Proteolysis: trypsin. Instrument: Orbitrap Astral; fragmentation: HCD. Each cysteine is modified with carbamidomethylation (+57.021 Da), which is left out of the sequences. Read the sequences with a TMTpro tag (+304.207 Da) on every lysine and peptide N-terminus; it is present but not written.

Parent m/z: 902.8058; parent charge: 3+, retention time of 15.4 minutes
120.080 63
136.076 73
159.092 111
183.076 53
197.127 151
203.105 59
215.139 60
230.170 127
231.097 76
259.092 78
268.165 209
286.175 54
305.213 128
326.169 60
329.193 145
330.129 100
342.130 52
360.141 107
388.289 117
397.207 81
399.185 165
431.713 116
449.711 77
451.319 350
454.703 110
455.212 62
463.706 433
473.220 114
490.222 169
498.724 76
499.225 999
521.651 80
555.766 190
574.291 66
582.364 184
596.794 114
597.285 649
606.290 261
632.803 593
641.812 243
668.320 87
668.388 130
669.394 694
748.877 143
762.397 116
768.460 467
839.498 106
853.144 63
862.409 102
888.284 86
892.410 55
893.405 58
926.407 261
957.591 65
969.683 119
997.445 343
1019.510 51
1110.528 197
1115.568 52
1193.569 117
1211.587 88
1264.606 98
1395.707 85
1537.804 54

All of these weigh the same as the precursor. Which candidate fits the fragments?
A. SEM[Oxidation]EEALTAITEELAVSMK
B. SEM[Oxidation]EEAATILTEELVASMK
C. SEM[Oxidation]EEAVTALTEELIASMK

A; SEM[Oxidation]EEALTAITEELAVSMK. Matched b and y ions: 11 for A, 8 for B and 6 for C.

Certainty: almost certain, 99%
Assignments: 268.165 internal ALT-H2O, 286.175 internal ALT, 305.213 intact tag, 330.129 internal EEA, 342.130 internal TEE-H2O, 360.141 internal TEE, 451.319 y1+, 473.220 internal ITEE, 582.364 y2+, 668.320 b3+, 669.394 y3+, 768.460 y4+, 839.498 y5+, 862.409 b5-CH4SO+, 926.407 b5+, 997.445 b6+, 1110.528 b7+, 1193.569 b8-H2O+, 1211.587 b8+, 1264.606 b9-H2O+, 1395.707 b10+